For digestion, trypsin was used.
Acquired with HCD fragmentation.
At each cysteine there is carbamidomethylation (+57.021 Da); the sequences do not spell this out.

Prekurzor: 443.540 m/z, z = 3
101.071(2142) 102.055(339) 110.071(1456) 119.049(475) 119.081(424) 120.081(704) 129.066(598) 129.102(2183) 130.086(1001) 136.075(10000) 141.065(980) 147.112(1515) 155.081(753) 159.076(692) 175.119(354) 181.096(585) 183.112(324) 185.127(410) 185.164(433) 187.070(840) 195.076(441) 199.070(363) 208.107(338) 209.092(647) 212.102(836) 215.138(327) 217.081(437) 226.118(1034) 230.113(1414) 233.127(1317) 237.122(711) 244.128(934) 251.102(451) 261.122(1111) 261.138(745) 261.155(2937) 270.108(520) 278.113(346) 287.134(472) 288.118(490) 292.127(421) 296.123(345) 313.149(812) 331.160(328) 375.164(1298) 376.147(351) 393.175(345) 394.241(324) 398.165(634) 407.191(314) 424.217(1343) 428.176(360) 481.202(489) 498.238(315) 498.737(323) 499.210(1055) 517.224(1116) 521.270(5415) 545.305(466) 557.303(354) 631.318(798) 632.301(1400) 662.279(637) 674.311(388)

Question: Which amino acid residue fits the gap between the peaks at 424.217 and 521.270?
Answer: The separation is 97.053, consistent with proline (P) at residue mass 97.053.

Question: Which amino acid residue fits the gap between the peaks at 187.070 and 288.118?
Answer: Observed 101.048, residue mass 101.048, matched to threonine (T).

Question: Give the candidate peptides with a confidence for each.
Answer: {"ADTQTYQPYNK": 0.99}

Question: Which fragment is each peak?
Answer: 101.071 -> imm(Q) | 129.102 -> y1-H2O | 130.086 -> y1-NH3 | 136.075 -> imm(Y) | 147.112 -> y1 | 159.076 -> a2 | 187.070 -> b2 | 199.070 -> internal DT-H2O | 212.102 -> internal TQ-H2O | 217.081 -> internal DT | 226.118 -> internal QP | 230.113 -> internal TQ | 233.127 -> internal PY-CO | 244.128 -> y2-NH3 | 261.122 -> internal PY | 261.138 -> y4²⁺ | 261.155 -> y2 | 270.108 -> b3-H2O | 278.113 -> internal YN | 288.118 -> b3 | 292.127 -> internal YQ | 313.149 -> internal TQT-H2O | 331.160 -> internal TQT | 375.164 -> internal PYN | 393.175 -> internal QTY | 398.165 -> b4-H2O | 407.191 -> y3-NH3 | 424.217 -> y3 | 499.210 -> b5-H2O | 517.224 -> b5 | 521.270 -> y4 | 632.301 -> y5-NH3 | 662.279 -> b6-H2O

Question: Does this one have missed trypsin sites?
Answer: None present.

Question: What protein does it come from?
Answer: Enhancer of rudimentary homolog (ERH, P84090), residues 74 to 84.